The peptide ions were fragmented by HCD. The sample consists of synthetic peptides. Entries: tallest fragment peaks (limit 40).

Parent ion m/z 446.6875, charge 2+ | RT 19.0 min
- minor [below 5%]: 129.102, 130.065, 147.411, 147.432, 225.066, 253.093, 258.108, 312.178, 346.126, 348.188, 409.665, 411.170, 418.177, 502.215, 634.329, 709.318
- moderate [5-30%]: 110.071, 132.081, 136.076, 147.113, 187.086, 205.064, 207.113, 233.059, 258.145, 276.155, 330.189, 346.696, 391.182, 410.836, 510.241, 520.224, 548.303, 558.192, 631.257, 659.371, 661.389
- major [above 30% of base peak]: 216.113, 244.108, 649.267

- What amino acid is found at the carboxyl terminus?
  K (lysine).

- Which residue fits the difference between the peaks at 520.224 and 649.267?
  The step is 129.043; glutamate (E) has residue mass 129.043 and matches it.

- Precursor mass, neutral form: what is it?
  (m/z − 1.00728) × 2 = 891.360 Da.

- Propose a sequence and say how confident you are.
  1. GWEEDEK (99%)

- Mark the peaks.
  649.267 -> y(5); 244.108 -> b(2); 216.113 -> a(2); 520.224 -> y(4); 631.257 -> y(5)-H2O; 276.155 -> y(2); 147.113 -> y(1); 391.182 -> y(3); 258.145 -> y(2)-H2O; 129.102 -> y(1)-H2O; 409.665 -> y(6)-NH3++; 418.177 -> y(6)++; 502.215 -> y(4)-H2O

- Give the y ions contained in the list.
  y1, y2, y3, y4, y5 and y6.

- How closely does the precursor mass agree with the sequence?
  theoretical_mz=446.6878; error=-0.6 ppm.